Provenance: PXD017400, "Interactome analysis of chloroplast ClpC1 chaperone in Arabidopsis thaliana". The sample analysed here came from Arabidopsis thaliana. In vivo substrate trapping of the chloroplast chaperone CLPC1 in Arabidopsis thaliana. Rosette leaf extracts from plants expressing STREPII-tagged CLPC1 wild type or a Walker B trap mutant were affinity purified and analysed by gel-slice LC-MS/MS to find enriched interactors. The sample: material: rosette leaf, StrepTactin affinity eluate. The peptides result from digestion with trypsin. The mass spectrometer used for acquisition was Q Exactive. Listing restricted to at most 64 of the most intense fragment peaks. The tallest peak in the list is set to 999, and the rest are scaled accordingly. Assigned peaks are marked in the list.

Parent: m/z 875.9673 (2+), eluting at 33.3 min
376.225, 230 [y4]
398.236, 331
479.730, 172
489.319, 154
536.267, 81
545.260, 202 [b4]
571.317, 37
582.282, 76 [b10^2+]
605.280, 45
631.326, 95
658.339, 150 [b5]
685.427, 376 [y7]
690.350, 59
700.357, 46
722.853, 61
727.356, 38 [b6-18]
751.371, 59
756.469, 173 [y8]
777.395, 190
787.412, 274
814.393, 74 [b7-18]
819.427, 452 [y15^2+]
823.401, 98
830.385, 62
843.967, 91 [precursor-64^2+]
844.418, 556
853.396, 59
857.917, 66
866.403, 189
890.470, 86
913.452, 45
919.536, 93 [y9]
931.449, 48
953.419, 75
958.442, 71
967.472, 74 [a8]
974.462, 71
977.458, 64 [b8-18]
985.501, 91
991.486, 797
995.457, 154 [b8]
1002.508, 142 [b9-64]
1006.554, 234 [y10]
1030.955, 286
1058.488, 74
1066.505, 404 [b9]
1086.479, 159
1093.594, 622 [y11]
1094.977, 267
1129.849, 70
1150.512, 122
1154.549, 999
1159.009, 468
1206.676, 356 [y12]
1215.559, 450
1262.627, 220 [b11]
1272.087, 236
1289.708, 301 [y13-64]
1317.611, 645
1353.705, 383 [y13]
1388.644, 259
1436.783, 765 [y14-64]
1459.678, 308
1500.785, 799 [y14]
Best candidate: IHFM(ox)LSSYAPVISAAK
Probability correct: 99%
Runners-up: n/a
Modified residues: oxidation on M4
Theoretical neutral mass: 1749.9124 Da
Neutral mass: 1749.920 Da
Residues whose order the peaks leave open: S13-K16